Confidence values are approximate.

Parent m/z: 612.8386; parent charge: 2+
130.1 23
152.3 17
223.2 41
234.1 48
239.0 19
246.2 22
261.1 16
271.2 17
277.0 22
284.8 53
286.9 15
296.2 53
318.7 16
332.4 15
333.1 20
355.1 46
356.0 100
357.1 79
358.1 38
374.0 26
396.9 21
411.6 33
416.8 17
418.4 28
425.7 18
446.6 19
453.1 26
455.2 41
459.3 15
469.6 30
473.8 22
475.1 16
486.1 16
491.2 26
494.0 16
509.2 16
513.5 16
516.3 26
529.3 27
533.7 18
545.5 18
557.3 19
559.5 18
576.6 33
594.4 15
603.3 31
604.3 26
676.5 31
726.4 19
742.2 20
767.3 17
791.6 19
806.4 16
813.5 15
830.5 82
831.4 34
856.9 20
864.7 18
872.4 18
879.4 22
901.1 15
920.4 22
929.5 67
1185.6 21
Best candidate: GTHVNISGGGVVK (0.99)
Modified residues: none
Elemental formula: C52H89N17O17
Theoretical neutral mass: 1223.6622 Da
Precursor mass error: +0.3 ppm
Cleavages seen: 7 of 12
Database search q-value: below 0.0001
Organism: Trichodesmium erythraeum
Precursor neutral mass: 1223.663 Da
Fragment annotation: y9 (830.5); y10 (929.5); b3 (296.2); b7(2+) (355.1); y9 13C (831.4); y7 (603.3); y6 (516.3); b5-H2O (491.2); y1-NH3 (130.1); y2 (246.2); b9-NH3 (806.4); b5 (509.2); y5 (459.3); a6 (594.4)

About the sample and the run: The sample originates from Trichodesmium erythraeum IMS101. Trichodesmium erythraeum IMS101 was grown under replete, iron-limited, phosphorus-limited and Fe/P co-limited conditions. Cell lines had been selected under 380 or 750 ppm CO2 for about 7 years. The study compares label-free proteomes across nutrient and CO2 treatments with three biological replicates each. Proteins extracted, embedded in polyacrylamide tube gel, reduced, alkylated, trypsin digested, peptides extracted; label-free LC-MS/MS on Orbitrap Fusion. Conditions of this sample: strain: IMS101. The digest was prepared with trypsin. Acquisition instrument: Orbitrap Fusion. The fragment scans are low resolution (about ±0.5 m/z).